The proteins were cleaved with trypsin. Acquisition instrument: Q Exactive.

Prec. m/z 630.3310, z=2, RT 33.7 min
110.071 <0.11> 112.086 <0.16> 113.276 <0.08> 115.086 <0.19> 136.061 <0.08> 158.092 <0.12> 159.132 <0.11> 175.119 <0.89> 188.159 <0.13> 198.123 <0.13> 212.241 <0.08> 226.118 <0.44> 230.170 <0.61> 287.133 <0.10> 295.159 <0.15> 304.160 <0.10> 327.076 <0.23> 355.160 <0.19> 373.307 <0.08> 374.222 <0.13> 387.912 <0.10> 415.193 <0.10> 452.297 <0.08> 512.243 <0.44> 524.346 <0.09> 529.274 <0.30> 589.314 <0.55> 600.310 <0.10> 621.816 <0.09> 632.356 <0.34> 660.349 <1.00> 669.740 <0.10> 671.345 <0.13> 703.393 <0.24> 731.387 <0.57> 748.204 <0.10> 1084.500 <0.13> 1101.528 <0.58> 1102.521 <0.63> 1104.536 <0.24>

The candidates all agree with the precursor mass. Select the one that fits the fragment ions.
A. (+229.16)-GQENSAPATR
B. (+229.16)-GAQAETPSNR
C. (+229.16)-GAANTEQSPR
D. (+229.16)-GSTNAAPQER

(+229.16)-GSTNAAPQER (D).

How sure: 99%
Peak annotations: {"imm R-NH3": 112.086, "y(1)-NH3": 158.092, "y(1)": 175.119, "PQ-CO internal": 198.123, "PQ internal": 226.118, "intact tag": 230.170, "y(2)-NH3": 287.133, "y(2)": 304.160, "PQE internal": 355.160, "b(2)": 374.222, "y(3)-NH3": 415.193, "y(4)-NH3": 512.243, "y(4)": 529.274, "b(4)": 589.314, "y(5)": 600.310, "parent-NH3++": 621.816, "a(5)": 632.356, "b(5)": 660.349, "y(6)": 671.345, "a(6)": 703.393, "b(6)": 731.387}